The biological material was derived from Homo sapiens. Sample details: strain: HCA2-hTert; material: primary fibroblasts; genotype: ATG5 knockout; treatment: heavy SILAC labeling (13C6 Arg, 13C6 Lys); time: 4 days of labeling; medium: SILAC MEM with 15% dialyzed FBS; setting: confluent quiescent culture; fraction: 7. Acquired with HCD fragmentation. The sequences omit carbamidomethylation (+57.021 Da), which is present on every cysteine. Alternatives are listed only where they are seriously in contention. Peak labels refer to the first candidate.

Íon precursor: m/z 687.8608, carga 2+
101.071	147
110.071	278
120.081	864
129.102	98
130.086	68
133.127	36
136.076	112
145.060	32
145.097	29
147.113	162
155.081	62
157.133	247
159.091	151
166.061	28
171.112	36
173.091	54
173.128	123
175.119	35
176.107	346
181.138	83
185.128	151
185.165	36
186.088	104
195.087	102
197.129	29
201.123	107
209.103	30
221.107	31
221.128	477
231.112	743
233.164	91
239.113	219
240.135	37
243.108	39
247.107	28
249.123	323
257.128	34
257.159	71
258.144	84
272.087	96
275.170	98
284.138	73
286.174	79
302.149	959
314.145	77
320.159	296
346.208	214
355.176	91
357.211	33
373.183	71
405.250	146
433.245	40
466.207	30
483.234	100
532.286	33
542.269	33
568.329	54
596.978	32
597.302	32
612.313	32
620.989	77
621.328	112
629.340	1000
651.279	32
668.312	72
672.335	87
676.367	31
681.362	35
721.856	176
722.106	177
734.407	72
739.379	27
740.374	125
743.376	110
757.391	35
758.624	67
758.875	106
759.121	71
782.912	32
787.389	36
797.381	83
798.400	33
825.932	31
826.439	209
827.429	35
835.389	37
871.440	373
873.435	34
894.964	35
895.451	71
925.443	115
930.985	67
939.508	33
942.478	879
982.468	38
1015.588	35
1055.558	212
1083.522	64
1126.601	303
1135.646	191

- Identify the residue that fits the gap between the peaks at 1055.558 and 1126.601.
  The step is 71.043; alanine (A) has residue mass 71.037 and matches it.

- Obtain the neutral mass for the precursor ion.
  Result 1373.707 Da; calc: (m/z − 1.00728) × 2.

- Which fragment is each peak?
  147.113 y1, 275.170 y2, 346.208 y3, 532.286 y4, 629.340 y5, 757.391 y6, 871.440 y7, 942.478 y8, 1055.558 y9, 1126.601 y10, 249.123 b2, 320.159 b3, 433.245 b4, 129.102 y1-H2O, 130.086 y1-NH3, 257.159 y2-H2O, 258.144 y2-NH3, 612.313 y5-NH3, 740.374 y6-NH3, 925.443 y8-NH3, 231.112 b2-H2O, 302.149 b3-H2O, 1083.522 b10-NH3, 221.128 a2, 405.250 a4, 145.097 int. TA-CO, 155.081 int. TA-H2O, 157.133 int. AI-CO, 173.091 int. TA, 185.128 int. AI, 186.088 int. AN, 243.108 int. NQ, 284.138 int. PW, 286.174 int. TAI, 314.145 int. ANQ, 355.176 int. PWA, 357.211 int. TAIA, 483.234 int. QPWA, 101.071 imm Q, 120.081 imm F, 159.091 imm W

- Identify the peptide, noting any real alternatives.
  FTAIANQPWAQK
Certainty: 0.99
Other candidates: -

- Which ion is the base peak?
  Peak at m/z 629.340, assigned y5: the last 5 residues (PWAQK), charge 1+.

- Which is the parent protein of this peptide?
  26S proteasome non-ATPase regulatory subunit 5 (PSMD5, Q16401), residues 418 to 429.

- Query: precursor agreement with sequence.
  Compared with the calculated m/z (687.8619), the error amounts to -1.6 ppm.